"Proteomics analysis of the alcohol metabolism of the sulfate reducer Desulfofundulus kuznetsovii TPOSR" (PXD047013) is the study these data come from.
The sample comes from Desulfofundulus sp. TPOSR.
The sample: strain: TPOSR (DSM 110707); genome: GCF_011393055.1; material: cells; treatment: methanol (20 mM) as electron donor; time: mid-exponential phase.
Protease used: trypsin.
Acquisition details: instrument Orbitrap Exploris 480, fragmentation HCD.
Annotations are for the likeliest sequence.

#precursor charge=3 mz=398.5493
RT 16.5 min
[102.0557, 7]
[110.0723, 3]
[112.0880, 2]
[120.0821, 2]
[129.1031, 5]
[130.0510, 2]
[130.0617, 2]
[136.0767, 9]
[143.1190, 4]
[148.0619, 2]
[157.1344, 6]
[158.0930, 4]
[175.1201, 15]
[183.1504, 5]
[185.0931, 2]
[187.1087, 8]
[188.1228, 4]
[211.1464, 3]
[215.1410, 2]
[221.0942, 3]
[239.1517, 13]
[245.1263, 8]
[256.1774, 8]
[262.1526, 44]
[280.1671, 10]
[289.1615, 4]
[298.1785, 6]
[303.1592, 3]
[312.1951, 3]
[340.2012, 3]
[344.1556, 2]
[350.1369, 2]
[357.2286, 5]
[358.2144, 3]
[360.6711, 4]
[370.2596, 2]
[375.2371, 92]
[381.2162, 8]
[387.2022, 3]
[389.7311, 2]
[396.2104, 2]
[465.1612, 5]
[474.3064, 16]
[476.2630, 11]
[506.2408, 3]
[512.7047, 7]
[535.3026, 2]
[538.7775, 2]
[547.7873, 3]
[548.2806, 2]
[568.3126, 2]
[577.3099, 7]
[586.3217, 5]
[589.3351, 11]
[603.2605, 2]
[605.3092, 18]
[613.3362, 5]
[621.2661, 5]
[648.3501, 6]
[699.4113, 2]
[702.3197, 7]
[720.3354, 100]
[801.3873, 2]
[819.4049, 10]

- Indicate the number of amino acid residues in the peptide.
  It contains 10 residues.

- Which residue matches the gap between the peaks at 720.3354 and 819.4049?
  The observed gap, 99.0695, agrees with the residue mass of valine (V), 99.0684.

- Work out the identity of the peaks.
  102.06 -> imm. E, 112.09 -> imm. R-NH3, 136.08 -> imm. Y, 158.09 -> y1-NH3, 175.12 -> y1, 188.12 -> y3^2, 221.09 -> int. YG, 239.15 -> b2-NH3, 245.13 -> y2-NH3, 256.18 -> b2, 262.15 -> y2, 303.16 -> b5^2, 350.14 -> int. YGE, 357.23 -> y3-H2O, 358.21 -> y3-NH3, 360.67 -> b6^2, 375.24 -> y3, 465.16 -> int. YGED, 474.31 -> y4, 476.26 -> b4, 506.24 -> int. RYGE, 538.78 -> y9-H2O^2, 547.79 -> y9^2, 577.31 -> a5, 589.34 -> y5, 605.31 -> b5, 702.32 -> b6-H2O, 720.34 -> b6, 801.39 -> b7-H2O, 819.40 -> b7

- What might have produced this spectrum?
  VRYGEDVLSR (99%)

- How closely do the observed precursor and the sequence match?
  Error +5.0 ppm vs. calculated m/z 398.5473.